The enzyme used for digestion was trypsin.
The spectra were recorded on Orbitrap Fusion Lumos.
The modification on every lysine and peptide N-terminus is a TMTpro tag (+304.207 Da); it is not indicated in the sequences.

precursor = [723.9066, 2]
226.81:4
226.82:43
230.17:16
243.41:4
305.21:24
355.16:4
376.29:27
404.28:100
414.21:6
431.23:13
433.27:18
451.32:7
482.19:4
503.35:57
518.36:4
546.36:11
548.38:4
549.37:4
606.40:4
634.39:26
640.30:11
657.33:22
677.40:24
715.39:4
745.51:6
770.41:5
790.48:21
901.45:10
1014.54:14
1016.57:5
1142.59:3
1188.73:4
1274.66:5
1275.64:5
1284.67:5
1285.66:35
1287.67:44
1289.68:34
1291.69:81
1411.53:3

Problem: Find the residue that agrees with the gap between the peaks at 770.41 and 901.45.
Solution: Between the peaks lies a gap of 131.04, matching methionine (M), for which the residue mass is 131.04.

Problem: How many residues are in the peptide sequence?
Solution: Number of residues: 9.

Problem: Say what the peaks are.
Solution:
y3: 431.23
y5: 657.33
y6: 770.41
y7: 901.45
y8: 1014.54
b1: 433.27
b2: 546.36
b3: 677.40
b4: 790.48
b6: 1016.57
y3-NH3: 414.21
y5-NH3: 640.30
a2: 518.36
precursor-NH3²⁺: 715.39
int PEQ: 355.16
tag ion: 305.21

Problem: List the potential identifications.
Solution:
1. QLMIPEQQR - almost certain, 99%

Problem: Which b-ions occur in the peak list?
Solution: b1, b2, b3, b4 and b6.

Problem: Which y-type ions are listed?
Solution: y3, y5, y6, y7 and y8.